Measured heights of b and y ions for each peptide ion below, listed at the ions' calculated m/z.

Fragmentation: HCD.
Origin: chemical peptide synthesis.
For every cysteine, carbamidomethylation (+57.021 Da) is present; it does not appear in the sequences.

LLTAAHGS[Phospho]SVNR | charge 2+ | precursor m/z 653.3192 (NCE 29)
(175.119, 0.15) y1
(227.175, 0.30) b2
(289.162, 0.14) y2
(328.223, 0.21) b3
(388.230, 0.04) y3
(418.674, 0.29) y7^2
(454.193, 0.19) y8^2
(470.297, 0.10) b5
(475.262, 0.20) y4
(489.711, 0.33) y9^2
(540.235, 1.00) y10^2
(596.777, 0.25) y11^2
(607.356, 0.30) b6
(642.261, 0.05) y5
(699.282, 0.18) y6
(836.341, 0.45) y7
(907.378, 0.22) y8
(978.415, 0.16) y9
(1079.463, 0.28) y10

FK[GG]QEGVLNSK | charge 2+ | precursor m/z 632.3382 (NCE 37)
(147.113, 0.33) y1
(234.145, 0.85) y2
(348.188, 1.00) y3
(390.214, 0.28) b2
(461.272, 0.83) y4
(518.272, 0.24) b3
(558.804, 0.10) y9^2
(560.340, 0.10) y5
(617.362, 0.56) y6
(647.315, 0.05) b4
(704.336, 0.05) b5
(746.404, 0.46) y7
(803.405, 0.10) b6
(874.463, 0.35) y8
(916.489, 0.03) b7
(1116.601, 0.04) y9

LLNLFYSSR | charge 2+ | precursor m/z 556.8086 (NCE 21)
(227.175, 0.41) b2
(262.151, 0.03) y2
(341.218, 0.35) b3
(349.183, 0.12) y3
(443.725, 0.14) y7^2
(454.302, 0.22) b4
(500.267, 0.05) y8^2
(512.246, 0.39) y4
(601.371, 0.11) b5
(659.315, 0.74) y5
(764.434, 0.03) b6
(772.399, 0.26) y6
(886.442, 1.00) y7
(999.526, 0.07) y8

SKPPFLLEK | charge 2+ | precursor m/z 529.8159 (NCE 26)
(147.113, 0.01) y1
(216.134, 0.33) b2
(422.252, 0.73) y7^2
(486.300, 0.01) y8^2
(746.445, 0.09) y6
(843.497, 1.00) y7